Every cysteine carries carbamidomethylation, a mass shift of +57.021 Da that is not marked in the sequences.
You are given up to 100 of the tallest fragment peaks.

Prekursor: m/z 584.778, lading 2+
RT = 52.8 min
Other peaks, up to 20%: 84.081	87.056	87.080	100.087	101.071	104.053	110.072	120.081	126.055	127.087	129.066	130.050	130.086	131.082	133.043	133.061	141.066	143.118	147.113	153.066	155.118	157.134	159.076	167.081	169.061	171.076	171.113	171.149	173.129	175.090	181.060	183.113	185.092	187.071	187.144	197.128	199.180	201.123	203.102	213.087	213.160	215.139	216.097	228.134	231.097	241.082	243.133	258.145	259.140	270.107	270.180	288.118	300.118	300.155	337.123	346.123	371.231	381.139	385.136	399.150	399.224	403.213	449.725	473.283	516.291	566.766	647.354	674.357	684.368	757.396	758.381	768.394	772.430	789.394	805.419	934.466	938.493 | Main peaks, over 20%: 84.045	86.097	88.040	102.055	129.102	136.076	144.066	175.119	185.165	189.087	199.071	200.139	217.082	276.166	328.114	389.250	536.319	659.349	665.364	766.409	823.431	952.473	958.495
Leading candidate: DTEGTEFLTR, probability 99%
PTMs: none
Calculated mass: 1167.5408 Da
Intensity explained: 61%
Cleavages seen: 8 of 9
Protein match: 40S ribosomal protein S4 (GL50803_0011359, A8BFE3)
Residues whose order the peaks leave open: D1-T2
What each peak is: y1 at 175.119; y2 at 276.166; y3 at 389.250; y4 at 536.319; y5 at 665.364; y6 at 766.409; y7 at 823.431; y8 at 952.473; b2 at 217.082; b3 at 346.123; y2-NH3 at 259.140; y5-H2O at 647.354; y7-H2O at 805.419; y7-H2O^2 at 403.213; y8-H2O at 934.466; b2-H2O at 199.071; b3-H2O at 328.114; b4-H2O at 385.136; a1 at 88.040; a2 at 189.087; internal GT-CO at 131.082; internal GT-H2O at 141.066; internal GT at 159.076; internal EG-H2O at 169.061; internal EG at 187.071; internal LT-CO at 187.144; internal LT-H2O at 197.128; internal TE-CO at 203.102; internal TE-H2O at 213.087; internal LT at 215.139; internal TE at 231.097; internal TEG-H2O at 270.107; internal TEG at 288.118; imm E-H2O at 84.045; imm L/I at 86.097; imm E at 102.055; imm F at 120.081

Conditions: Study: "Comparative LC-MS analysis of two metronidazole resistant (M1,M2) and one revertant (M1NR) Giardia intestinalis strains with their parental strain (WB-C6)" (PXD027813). Species of origin: Giardia lamblia ATCC 50803. Sample conditions: material: trophozoite cells; medium: TYI-S-33; strain: WB-C6; genotype: parental, metronidazole sensitive. The digestion used trypsin. Instrument used: Q Exactive Plus. Fragmentation used: HCD.